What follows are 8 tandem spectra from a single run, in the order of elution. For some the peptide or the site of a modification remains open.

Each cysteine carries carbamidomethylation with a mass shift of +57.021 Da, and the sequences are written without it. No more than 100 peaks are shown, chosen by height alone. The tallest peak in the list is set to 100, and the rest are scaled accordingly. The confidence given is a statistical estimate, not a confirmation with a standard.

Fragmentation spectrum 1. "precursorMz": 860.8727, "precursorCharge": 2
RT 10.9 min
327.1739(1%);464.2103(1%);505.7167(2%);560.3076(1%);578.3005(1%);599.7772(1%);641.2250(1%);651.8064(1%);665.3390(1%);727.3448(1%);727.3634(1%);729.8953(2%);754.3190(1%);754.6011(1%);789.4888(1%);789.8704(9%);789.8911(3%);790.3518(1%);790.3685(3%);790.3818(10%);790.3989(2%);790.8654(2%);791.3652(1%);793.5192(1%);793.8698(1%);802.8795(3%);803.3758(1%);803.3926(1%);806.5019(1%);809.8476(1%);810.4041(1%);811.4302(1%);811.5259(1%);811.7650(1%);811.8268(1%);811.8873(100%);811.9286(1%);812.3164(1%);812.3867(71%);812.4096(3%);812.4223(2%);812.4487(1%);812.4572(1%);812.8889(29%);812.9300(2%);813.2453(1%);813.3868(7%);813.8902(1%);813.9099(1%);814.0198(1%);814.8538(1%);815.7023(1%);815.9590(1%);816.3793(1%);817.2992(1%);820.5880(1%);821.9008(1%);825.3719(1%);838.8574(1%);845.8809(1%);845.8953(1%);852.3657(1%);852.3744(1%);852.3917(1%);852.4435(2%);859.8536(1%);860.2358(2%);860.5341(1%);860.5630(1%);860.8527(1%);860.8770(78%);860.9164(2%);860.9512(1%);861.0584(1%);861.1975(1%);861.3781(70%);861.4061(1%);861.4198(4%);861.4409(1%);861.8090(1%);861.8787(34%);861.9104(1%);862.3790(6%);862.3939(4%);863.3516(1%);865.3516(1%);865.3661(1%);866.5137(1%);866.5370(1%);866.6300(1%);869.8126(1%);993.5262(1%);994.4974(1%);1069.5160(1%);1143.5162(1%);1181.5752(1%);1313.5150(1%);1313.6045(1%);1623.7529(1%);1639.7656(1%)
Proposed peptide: TS[Phospho]RDTSPSSGSAVSSSK
Probability correct: 15%
Other contenders: TSRDT[Phospho]SPSSGSAVSSSK (confidence 10%); TSRDTS[Phospho]PSSGSAVSSSK (confidence 10%); T[Phospho]SRDTSPSSGSAVSSSK (confidence 5%)
Localization is not certain.
Precursor neutral mass: 1719.731 Da
Labelled peaks for the first candidate: 327.1739 b3-H3PO4, 560.3076 y6-H2O, 641.2250 b5, 651.8064 b14-H3PO4 2+, 665.3390 y7, 727.3448 b7-H3PO4, 811.8873 p-H3PO4 2+, 812.3867 p-H3PO4 2+ iso1, 852.3744 p-NH3 2+, 860.8770 p 2+, 1181.5752 y13, 1313.5150 b13

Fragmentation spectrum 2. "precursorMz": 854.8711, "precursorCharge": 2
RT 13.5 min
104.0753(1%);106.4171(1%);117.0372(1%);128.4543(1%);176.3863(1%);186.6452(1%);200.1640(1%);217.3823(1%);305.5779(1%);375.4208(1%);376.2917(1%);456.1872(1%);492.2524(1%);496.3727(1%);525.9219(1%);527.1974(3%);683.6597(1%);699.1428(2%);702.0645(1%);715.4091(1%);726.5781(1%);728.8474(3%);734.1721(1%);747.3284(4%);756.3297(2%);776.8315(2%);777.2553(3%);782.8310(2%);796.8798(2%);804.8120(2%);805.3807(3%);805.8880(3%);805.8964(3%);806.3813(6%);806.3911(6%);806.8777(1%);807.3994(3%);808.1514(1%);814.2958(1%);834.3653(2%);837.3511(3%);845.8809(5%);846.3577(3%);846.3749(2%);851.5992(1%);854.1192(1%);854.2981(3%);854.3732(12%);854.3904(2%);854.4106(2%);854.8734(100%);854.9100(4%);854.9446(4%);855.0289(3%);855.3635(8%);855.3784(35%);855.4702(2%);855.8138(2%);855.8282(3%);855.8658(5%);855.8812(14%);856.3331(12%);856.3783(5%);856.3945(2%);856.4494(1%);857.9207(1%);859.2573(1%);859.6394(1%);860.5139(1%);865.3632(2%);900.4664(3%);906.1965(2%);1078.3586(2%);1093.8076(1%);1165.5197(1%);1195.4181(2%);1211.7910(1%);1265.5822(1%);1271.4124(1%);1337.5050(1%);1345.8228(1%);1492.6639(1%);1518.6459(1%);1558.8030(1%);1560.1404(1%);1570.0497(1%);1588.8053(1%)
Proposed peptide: AEDGATPS[Phospho]PSNETPKK
Probability correct: 35%
Other contenders: AEDGAT[Phospho]PSPSNETPKK (confidence 20%)
Localization is not certain.
Precursor neutral mass: 1707.728 Da
Labelled peaks for the first candidate: 805.8964 p-H3PO4 2+, 845.8809 p-H2O 2+, 846.3577 p-NH3 2+, 846.3749 p-H2O 2+ iso1, 854.8734 p 2+, 900.4664 y8, 1265.5822 y11, 1337.5050 b13

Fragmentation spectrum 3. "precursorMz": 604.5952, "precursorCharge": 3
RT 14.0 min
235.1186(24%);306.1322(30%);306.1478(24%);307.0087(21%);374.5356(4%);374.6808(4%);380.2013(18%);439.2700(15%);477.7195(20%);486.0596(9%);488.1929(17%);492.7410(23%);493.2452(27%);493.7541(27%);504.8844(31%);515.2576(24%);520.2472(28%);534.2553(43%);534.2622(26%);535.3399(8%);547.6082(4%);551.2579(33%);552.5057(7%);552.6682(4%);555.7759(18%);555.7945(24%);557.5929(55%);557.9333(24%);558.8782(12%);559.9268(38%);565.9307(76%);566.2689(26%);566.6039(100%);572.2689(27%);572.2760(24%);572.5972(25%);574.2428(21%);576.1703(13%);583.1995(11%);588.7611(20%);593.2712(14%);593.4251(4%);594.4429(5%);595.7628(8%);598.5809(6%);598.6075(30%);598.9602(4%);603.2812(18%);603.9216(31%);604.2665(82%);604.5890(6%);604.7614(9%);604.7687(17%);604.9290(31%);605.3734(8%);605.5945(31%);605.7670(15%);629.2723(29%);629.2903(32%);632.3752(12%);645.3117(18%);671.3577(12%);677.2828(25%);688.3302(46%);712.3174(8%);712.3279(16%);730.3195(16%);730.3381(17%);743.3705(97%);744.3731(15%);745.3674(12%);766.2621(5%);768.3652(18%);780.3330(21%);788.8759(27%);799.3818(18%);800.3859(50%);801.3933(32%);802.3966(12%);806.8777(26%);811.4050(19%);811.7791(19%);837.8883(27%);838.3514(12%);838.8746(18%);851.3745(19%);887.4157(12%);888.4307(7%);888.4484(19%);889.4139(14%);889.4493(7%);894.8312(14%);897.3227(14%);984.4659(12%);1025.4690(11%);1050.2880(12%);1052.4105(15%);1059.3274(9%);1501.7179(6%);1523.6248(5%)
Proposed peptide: HPSHSTT[Phospho]PSGPGDEVAR
Probability correct: 65%
Other contenders: HPS[Phospho]HSTTPSGPGDEVAR (confidence 15%); HPSHS[Phospho]TTPSGPGDEVAR (confidence 15%); HPSHST[Phospho]TPSGPGDEVAR (confidence 5%)
Localization is not certain.
Protein match: Arfaptin-2 (ARFIP2, P53365)
Organism: Homo sapiens
Precursor neutral mass: 1810.764 Da
Labelled peaks for the first candidate: 235.1186 b2, 492.7410 y10 2+, 493.2452 y10 2+ iso1, 534.2622 y11-H3PO4 2+, 572.2689 y5-NH3, 574.2428 y11-H2O 2+, 598.5809 p-H2O 3+, 604.5890 p 3+, 629.2723 b6-H2O, 629.2903 y6-NH3, 677.2828 y13 2+, 730.3195 b7-H3PO4, 743.3705 y7, 744.3731 y7 iso1, 780.3330 y15-H2O 2+, 788.8759 y16-H3PO4 2+, 800.3859 y8, 801.3933 y8 iso1, 802.3966 y8 iso2, 887.4157 y9, 984.4659 y10

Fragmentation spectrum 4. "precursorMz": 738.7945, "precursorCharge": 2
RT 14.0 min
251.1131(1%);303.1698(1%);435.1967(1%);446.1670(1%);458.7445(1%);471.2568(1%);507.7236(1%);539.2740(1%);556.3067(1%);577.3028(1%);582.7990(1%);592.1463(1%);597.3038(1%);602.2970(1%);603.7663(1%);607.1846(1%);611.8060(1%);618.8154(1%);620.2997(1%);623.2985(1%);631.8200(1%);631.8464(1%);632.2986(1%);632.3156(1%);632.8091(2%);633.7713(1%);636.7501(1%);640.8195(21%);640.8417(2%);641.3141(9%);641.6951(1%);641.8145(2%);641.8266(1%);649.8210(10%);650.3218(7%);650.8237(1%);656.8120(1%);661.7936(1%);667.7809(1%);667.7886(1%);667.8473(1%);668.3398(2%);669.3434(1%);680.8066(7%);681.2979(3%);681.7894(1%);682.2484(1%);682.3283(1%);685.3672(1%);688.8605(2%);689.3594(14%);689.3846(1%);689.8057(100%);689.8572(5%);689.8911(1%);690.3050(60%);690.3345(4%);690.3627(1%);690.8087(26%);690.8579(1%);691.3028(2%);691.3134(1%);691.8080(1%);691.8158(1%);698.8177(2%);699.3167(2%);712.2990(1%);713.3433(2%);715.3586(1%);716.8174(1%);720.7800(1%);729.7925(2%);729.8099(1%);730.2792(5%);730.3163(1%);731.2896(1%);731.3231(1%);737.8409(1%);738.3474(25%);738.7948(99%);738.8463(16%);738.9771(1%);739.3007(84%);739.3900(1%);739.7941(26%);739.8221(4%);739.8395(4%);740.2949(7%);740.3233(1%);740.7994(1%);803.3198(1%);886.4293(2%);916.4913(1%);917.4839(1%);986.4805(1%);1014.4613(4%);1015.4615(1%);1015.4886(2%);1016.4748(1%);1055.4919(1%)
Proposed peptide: S[Phospho]RS[Phospho]TTAHSWQR
Probability correct: 35%
Other contenders: S[Phospho]RSTT[Phospho]AHSWQR (confidence 25%); S[Phospho]RST[Phospho]TAHSWQR (confidence 20%)
Localization is not certain.
Precursor neutral mass: 1475.574 Da
Labelled peaks for the first candidate: 592.1463 b4, 689.8057 p-H3PO4 2+, 690.3050 p-H3PO4 2+ iso1, 690.8087 p-H3PO4 2+ iso2, 691.3134 p-H3PO4 2+ iso3, 713.3433 y5, 729.7925 p-H2O 2+, 730.2792 p-NH3 2+, 738.7948 p 2+, 739.3007 p 2+ iso1, 803.3198 b7-H3PO4, 986.4805 y8, 1055.4919 y9-H3PO4

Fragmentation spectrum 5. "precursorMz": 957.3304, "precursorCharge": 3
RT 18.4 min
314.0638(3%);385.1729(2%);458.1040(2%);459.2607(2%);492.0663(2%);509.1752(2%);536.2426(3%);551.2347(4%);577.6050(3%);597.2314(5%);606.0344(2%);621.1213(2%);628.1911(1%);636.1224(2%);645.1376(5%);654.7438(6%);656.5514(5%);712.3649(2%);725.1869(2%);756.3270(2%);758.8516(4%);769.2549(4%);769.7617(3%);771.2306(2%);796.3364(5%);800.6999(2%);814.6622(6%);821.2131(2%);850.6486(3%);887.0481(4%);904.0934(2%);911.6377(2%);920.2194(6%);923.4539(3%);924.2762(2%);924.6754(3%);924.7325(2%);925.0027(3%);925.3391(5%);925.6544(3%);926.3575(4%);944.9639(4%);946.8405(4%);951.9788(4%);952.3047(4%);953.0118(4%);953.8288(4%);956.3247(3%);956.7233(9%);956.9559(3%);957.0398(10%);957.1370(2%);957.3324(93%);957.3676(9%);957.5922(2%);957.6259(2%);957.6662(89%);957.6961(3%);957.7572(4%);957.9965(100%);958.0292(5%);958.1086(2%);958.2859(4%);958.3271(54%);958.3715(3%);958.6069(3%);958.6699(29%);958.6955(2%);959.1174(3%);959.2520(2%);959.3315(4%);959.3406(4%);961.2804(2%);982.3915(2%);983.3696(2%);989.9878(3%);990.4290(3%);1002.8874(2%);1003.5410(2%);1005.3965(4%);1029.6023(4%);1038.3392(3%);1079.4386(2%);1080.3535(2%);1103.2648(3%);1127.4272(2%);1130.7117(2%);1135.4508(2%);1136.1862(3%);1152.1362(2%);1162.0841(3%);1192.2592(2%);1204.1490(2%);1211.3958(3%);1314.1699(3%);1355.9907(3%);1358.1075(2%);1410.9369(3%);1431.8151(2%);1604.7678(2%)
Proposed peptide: RYESYGMHS[Phospho]DDDANS[Phospho]DASSACSER
Probability correct: 50%
Other contenders: RYES[Phospho]Y[Phospho]GMHSDDDANSDASSACSER (confidence 10%); RYESY[Phospho]GMHS[Phospho]DDDANSDASSACSER (confidence 5%); RYES[Phospho]YGMHS[Phospho]DDDANSDASSACSER (confidence 5%)
Localization is not certain.
Precursor neutral mass: 2868.969 Da
Labelled peaks for the first candidate: 536.2426 b4, 551.2347 y4, 756.3270 b6, 796.3364 y7, 924.6754 p-H3PO4 3+, 925.0027 p-H3PO4 3+ iso1, 925.3391 p-H3PO4 3+ iso2, 957.3324 p 3+, 982.3915 y9, 1211.3958 y21 2+

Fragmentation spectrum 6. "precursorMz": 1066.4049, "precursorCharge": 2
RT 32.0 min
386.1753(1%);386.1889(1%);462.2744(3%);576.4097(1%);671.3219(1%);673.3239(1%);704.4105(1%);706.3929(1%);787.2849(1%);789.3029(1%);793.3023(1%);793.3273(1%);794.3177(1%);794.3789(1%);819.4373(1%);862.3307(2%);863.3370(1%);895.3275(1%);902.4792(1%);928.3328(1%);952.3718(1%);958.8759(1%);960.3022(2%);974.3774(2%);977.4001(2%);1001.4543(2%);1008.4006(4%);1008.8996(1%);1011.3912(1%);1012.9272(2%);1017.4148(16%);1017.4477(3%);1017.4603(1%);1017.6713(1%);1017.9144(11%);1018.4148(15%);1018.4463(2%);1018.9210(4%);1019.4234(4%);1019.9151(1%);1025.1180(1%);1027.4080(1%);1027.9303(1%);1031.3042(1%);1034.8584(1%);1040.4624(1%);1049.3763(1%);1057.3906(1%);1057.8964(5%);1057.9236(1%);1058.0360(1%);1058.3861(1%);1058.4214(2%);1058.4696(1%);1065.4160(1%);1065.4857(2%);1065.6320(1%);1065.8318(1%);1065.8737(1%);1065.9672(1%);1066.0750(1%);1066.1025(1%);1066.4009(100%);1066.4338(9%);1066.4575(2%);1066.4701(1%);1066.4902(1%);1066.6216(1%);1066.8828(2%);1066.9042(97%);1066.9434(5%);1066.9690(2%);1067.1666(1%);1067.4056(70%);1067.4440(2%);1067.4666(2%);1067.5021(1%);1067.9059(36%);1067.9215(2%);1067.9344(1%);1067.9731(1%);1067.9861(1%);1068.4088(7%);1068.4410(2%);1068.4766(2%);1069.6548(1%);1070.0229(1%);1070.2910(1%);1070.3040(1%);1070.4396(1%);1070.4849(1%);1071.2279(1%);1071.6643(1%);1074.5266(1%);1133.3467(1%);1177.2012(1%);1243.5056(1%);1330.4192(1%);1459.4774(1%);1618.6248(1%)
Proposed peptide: NDREYDS[Phospho]GDT[Phospho]DEIIAMK
Probability correct: 99%
Other contenders: -
Formula: C80H128N22O40P2S
Protein match: Nucleolar protein 8 (NOL8, Q76FK4)
Organism: Homo sapiens
Precursor neutral mass: 2130.795 Da
Labelled peaks: 386.1753 b3, 462.2744 y4, 704.4105 y6, 793.3023 b6, 819.4373 y7, 862.3307 b7-H3PO4, 863.3370 b7-H3PO4 iso1, 902.4792 y8-H3PO4, 960.3022 b7, 1017.4148 p-H3PO4 2+, 1057.3906 p-H2O 2+, 1057.8964 p-NH3 2+, 1074.5266 y10-H3PO4, 1330.4192 b11-H3PO4, 1459.4774 b12-H3PO4

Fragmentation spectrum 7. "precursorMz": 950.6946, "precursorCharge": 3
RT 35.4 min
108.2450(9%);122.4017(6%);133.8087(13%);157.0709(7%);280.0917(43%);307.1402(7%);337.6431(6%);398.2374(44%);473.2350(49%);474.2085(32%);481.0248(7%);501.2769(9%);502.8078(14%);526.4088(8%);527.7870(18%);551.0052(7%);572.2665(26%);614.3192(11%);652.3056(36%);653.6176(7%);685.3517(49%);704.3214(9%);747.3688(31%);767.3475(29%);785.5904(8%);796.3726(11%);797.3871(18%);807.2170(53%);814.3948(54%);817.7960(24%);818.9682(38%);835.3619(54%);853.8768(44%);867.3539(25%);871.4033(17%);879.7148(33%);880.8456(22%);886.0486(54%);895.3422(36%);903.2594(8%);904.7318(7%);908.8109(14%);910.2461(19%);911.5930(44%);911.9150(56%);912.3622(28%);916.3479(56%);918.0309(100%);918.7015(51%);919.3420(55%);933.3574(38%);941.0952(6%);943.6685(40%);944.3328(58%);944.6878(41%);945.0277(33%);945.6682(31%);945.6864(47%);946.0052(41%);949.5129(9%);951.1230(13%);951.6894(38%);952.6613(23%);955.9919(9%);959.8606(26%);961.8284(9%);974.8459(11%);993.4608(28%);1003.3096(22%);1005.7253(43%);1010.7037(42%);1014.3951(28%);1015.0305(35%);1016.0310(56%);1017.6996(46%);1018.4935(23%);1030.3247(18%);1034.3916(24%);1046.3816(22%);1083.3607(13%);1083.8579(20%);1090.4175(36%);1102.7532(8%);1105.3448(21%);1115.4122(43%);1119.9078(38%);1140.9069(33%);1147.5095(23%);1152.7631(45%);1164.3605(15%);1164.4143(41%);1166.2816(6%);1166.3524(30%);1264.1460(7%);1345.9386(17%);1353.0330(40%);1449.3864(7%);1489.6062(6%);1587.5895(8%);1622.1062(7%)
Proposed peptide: GQDTVAIEGFTDEEDT[Phospho]ES[Phospho]GGEGQYR
Probability correct: 75%
Other contenders: GQDTVAIEGFT[Phospho]DEEDTES[Phospho]GGEGQYR (confidence 10%)
Localization is not certain.
Protein match: Glutamine and serine-rich protein 1 (QSER1, Q2KHR3)
Organism: Homo sapiens
Precursor neutral mass: 2849.062 Da
Labelled peaks for the first candidate: 572.2665 b6, 652.3056 y5, 685.3517 b7, 796.3726 b8-H2O, 814.3948 b8, 835.3619 y8-H3PO4, 871.4033 b9, 918.0309 p-H3PO4 3+, 933.3574 y8, 944.6878 p-H2O 3+, 945.0277 p-H2O 3+ iso1, 1018.4935 b10, 1034.3916 y18-H3PO4 2+, 1083.3607 y18 2+, 1083.8579 y18 2+ iso1

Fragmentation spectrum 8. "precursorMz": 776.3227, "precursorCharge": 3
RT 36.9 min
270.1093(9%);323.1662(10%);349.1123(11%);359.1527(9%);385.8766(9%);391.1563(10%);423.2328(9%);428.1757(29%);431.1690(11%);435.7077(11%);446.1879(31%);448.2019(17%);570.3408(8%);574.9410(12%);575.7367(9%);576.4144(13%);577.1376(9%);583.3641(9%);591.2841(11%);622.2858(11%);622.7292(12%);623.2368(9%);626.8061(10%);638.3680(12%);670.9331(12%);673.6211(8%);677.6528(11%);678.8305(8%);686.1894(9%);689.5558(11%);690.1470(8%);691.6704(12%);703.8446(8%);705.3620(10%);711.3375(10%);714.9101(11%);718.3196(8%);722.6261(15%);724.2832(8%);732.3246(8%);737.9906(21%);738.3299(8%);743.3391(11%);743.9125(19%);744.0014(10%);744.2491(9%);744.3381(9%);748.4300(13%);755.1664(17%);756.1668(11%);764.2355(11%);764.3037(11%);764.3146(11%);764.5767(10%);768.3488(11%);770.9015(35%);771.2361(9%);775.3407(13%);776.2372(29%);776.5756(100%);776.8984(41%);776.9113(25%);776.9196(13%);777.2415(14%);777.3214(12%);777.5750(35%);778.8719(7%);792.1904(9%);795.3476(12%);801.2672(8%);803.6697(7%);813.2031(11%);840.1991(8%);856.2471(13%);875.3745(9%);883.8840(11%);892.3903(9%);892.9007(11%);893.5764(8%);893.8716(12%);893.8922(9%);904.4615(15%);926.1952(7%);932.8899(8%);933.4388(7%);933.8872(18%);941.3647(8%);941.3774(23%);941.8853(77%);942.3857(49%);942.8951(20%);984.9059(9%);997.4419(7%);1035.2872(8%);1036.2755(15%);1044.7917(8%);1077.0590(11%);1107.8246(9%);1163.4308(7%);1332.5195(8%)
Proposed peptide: GTEASPPQNNSGSS[Phospho]S[Phospho]PVFTFR
Probability correct: 30%
Other contenders: GTEASPPQNNSGS[Phospho]SS[Phospho]PVFTFR (confidence 20%); GTEASPPQNNS[Phospho]GSSS[Phospho]PVFTFR (confidence 20%); GTEASPPQNNS[Phospho]GSS[Phospho]SPVFTFR (confidence 5%)
Localization is not certain.
Precursor neutral mass: 2325.946 Da
Labelled peaks for the first candidate: 270.1093 b3-H2O, 359.1527 b4, 423.2328 y3, 428.1757 b5-H2O, 446.1879 b5, 622.2858 b7-H2O, 622.7292 y10 2+, 623.2368 y10 2+ iso1, 768.3488 b8, 795.3476 y14-H3PO4 2+, 892.3903 y16-H3PO4 2+, 933.4388 y7, 941.3774 y16 2+, 984.9059 y17 2+

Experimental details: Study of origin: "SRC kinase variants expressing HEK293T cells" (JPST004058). Organism of origin: Homo sapiens. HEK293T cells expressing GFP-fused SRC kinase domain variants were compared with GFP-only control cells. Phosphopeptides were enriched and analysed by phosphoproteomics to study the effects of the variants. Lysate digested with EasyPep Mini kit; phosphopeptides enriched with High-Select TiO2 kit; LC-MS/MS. Proteolysis was carried out with trypsin.